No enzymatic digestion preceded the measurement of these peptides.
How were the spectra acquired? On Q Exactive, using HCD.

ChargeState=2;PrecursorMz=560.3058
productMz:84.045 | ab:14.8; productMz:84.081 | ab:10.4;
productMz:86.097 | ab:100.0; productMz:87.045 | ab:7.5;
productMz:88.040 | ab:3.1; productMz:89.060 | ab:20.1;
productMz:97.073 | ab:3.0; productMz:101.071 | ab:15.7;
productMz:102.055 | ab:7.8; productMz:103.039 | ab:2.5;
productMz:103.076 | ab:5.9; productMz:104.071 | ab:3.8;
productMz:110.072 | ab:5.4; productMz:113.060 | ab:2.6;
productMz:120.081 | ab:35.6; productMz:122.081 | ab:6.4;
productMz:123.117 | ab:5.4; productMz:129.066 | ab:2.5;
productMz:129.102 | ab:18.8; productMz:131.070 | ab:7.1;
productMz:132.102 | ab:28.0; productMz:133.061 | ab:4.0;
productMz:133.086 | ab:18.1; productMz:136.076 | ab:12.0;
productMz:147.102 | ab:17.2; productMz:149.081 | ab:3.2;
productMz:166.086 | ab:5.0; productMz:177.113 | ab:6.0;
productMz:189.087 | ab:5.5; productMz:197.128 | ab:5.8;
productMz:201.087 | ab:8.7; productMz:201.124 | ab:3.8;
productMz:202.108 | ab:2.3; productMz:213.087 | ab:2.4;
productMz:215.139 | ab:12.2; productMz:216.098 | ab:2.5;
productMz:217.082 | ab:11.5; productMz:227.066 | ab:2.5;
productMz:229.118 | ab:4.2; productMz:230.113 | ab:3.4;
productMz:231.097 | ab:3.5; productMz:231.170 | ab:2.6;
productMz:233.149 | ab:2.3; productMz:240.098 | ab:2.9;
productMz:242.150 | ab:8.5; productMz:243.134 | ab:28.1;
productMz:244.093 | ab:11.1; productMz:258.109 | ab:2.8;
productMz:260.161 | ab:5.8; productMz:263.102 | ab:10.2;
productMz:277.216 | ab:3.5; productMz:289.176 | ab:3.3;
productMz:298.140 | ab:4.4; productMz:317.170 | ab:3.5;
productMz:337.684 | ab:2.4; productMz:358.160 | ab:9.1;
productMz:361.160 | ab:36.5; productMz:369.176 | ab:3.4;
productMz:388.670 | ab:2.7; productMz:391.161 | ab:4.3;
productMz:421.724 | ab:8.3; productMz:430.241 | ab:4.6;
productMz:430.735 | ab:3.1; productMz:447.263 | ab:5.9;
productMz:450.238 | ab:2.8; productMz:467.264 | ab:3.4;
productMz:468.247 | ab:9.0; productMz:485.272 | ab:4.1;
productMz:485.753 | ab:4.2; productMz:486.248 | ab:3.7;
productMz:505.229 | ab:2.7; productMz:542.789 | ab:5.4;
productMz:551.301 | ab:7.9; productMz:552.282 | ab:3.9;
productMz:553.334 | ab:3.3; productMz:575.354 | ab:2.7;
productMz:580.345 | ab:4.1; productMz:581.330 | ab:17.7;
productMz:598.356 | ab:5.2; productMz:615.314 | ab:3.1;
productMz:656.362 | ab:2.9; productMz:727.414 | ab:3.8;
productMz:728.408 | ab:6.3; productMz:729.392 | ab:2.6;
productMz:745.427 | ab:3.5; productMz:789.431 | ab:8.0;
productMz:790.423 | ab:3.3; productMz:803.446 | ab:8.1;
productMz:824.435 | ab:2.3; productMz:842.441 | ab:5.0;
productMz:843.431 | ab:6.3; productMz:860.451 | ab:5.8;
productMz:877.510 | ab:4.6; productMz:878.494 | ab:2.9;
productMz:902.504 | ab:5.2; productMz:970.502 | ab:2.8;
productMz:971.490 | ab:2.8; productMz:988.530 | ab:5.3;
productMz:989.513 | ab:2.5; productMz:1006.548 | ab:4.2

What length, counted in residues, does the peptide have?
Number of residues: 9.

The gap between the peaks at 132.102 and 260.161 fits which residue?
Here the gap is 128.059, a match for glutamine (Q) with its residue mass of 128.059.

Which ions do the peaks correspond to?
E-H2O immonium 84.045, K-NH3 immonium 84.081, L/I immonium 86.097, D immonium 88.040, a1 101.071, E immonium 102.055, F immonium 120.081, y1 132.102, int(DQ-CO) 216.098, a2 230.113, b2-H2O 240.098, y2-H2O 242.150, y2-NH3 243.134, int(DQ) 244.093, b2 258.109, y2 260.161, int(FD) 263.102, y3-NH3 358.160, b3-NH3 369.176, int(FDQ) 391.161, b7-H2O²⁺ 421.724, b4-H2O 467.264, b4-NH3 468.247, b4 485.272, b8-H2O²⁺ 485.753, b8-NH3²⁺ 486.248, y4-NH3 505.229, prec-H2O²⁺ 551.301, b5-H2O 580.345, b5-NH3 581.330, b5 598.356, b6-H2O 727.414, b6 745.427, b7-H2O 842.441, b7-NH3 843.431, b7 860.451, b8-H2O 970.502, b8-NH3 971.490

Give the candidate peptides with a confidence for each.
QEKVIFDQL (prob. 99%)

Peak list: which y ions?
y1 and y2.